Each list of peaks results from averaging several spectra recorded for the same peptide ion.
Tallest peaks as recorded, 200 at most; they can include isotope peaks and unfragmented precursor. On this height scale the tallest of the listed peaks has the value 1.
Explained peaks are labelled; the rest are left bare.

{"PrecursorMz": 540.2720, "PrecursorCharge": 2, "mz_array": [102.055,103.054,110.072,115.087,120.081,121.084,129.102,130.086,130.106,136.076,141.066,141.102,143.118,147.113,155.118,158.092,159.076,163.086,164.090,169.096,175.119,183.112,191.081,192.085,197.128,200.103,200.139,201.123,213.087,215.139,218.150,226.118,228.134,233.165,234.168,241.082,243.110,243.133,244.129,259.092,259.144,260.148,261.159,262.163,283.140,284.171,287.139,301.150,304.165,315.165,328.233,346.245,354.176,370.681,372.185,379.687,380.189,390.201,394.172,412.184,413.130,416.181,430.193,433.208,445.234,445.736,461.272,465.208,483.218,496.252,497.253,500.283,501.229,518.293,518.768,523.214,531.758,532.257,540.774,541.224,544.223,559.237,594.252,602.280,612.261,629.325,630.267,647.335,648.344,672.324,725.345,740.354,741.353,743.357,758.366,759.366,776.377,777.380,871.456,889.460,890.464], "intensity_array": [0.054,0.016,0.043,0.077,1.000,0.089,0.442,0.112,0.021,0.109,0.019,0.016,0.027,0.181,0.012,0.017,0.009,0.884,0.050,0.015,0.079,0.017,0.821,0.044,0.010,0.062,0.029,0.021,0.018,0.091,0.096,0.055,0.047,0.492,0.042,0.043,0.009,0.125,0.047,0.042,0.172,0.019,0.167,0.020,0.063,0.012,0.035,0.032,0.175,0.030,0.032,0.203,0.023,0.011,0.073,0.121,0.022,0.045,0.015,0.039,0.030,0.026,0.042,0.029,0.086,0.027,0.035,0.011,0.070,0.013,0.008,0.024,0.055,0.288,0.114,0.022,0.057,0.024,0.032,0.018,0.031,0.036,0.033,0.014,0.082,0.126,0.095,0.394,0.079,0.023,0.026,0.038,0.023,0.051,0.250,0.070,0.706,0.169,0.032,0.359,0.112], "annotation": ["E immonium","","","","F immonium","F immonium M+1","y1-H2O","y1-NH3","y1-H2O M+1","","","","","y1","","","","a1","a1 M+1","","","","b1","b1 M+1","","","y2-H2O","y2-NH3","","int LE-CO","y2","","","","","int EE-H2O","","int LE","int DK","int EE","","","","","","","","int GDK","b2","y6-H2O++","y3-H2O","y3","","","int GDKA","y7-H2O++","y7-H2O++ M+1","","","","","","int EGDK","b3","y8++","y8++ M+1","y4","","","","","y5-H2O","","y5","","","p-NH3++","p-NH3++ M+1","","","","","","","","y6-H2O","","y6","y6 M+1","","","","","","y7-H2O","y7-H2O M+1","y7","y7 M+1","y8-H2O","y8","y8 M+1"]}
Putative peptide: [Carbamyl]-FLEEGDKAK
Conf.: very strong
Chemical formula: C47H74N12O17; Calculated monoisotopic mass: 1078.5295 Da; Explained intensity: 75%; Bonds covered: 8 of 8; From protein: Translation initiation factor IF-3 (infC, P0A707); Species: Escherichia coli

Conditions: Origin (species): Escherichia coli. Fragmentation: HCD.